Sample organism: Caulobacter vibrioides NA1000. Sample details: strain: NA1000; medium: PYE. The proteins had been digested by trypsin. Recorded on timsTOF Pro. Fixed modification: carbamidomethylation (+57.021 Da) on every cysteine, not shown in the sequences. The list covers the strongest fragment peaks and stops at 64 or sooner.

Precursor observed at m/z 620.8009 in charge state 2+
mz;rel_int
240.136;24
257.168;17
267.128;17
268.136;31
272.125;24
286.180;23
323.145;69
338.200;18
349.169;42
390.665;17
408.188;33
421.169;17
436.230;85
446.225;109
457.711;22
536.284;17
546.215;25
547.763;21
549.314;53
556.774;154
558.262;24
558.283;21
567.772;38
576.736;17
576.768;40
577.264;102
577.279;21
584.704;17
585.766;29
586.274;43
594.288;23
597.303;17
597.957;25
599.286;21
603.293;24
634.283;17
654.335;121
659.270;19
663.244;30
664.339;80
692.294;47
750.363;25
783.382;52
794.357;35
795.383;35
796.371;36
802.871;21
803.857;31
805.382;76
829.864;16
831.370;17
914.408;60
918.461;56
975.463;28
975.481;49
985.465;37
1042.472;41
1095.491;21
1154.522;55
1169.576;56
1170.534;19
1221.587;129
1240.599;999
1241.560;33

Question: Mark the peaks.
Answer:
  349.17 y3 +SDK
  446.23 y4 +P
  577.26 y5 +M
  692.29 y6 +D
  805.38 y7 +L
  918.46 y8 +L
  975.48 y9 +G
  556.77 y10(2+) +H
  1169.58 y11 +G
  323.15 b4
  436.23 b5 +L
  549.31 b6 +L
  664.34 b7 +D
  795.38 b8 +M
  547.76 y10-18(2+)
  576.77 y11-17(2+)
  1240.60 parent

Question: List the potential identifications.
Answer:
  AGHGLLDMPSDK (near certain, 99%)
Probable co-eluting peptide: ALAEAYAQGAMEGGHEVR, charge 3, m/z 620.63; its peaks: y6 654.34, y10 1042.47, y11 1170.53, y12 1241.56